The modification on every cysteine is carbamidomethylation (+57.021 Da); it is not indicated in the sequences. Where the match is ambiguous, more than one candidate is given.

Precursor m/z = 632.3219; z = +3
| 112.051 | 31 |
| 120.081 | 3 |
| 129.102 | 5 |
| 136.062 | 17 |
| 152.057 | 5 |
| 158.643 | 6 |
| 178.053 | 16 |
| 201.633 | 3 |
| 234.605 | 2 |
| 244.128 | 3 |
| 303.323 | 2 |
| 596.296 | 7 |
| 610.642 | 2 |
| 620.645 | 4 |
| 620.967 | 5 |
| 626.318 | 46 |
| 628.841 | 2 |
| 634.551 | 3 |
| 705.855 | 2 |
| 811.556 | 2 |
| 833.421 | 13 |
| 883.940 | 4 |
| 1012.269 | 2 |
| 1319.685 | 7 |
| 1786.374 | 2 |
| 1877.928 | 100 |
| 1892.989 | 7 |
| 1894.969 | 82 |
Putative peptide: QTFAQKAQAFEQDRAR
Conf.: probable, 90%
PTMs: none
Formula: C81H127N27O26
Intensity explained: 22%
Protein match: Chaperone protein Skp (skp, P0AEU9)
Residues: 92-107
Ion assignments: 120.081 (imm. F), 201.633 (y3^2), 596.296 (y10^2), 626.318 (prec-18^3), 833.421 (y14^2), 883.940 (y15^2), 1319.685 (y11)

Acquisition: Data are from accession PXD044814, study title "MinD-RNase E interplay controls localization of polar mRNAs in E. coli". The material is from Escherichia coli. Protease: trypsin. Run on Q Exactive Plus. Multiply charged fragments may be listed at their singly charged m/z, since the data were charge-deconvoluted.